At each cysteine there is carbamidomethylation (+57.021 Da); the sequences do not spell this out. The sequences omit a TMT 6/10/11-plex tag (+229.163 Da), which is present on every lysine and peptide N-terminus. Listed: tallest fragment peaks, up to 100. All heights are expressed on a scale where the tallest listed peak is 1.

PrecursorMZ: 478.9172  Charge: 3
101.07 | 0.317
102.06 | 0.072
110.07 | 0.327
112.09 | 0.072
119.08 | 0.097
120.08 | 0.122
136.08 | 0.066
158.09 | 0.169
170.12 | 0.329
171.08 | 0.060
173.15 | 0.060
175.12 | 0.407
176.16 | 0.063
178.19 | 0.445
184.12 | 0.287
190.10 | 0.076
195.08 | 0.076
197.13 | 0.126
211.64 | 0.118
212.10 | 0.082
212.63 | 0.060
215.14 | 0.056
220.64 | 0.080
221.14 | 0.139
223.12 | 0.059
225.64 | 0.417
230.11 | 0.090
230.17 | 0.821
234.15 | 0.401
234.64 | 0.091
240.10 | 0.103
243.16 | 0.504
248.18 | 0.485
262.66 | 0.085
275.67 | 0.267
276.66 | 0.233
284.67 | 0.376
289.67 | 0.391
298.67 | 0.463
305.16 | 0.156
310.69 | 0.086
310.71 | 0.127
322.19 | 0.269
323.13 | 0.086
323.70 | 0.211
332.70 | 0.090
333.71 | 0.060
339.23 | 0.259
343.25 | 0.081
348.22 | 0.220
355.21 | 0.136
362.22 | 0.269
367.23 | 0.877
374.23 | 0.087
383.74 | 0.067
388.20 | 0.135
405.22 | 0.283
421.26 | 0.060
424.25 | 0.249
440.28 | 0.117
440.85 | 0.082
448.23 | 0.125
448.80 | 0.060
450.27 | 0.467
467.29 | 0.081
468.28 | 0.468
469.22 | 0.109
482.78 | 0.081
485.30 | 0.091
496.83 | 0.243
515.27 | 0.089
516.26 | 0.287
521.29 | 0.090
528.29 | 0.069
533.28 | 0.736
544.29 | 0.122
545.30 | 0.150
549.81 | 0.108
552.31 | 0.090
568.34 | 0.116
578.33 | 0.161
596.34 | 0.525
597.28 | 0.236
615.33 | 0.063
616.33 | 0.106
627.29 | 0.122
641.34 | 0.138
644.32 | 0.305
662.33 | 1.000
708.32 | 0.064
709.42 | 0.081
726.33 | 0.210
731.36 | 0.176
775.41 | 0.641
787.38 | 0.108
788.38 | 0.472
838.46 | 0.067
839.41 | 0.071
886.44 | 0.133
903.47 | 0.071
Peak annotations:
ion	m/z
y1	175.12
y2	322.19
y3	469.22
y4	597.28
y5	726.33
y6	839.41
b1	367.23
b1²⁺	184.12
b2	468.28
b2²⁺	234.64
b3	596.34
b3²⁺	298.67
b4	709.42
b4²⁺	355.21
b5	838.46
y1-NH3	158.09
y2-NH3	305.16
y3-CH4SO	405.22
y4-CH4SO	533.28
y5-CH4SO	662.33
y5-H2O	708.32
y6-CH4SO	775.41
y7-CH4SO	903.47
b2-H2O	450.27
b2-H2O²⁺	225.64
b3-H2O	578.33
b3-H2O²⁺	289.67
a1	339.23
a2	440.28
a3	568.34
imm. Q	101.07
imm. E	102.06
imm. H	110.07
imm. R-NH3	112.09
imm. F	120.08
tag ion	230.17
Peptide candidates:
1) HTQLEQM(+15.99)FR 0.99
PTMs: oxidation on M7
Formula: C59[13C]4H100N17[15N]O18S
Error: +0.7 ppm
Share of listed intensity explained: 53%
Backbone bonds with an ion: 8 of 8
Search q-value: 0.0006
Species: Homo sapiens
Order taken from the database: none

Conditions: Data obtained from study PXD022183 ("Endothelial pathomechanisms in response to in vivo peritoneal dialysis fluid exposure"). Organism: Homo sapiens. Protease used: trypsin. Tandem mass spectra were obtained on Q Exactive by means of HCD fragmentation.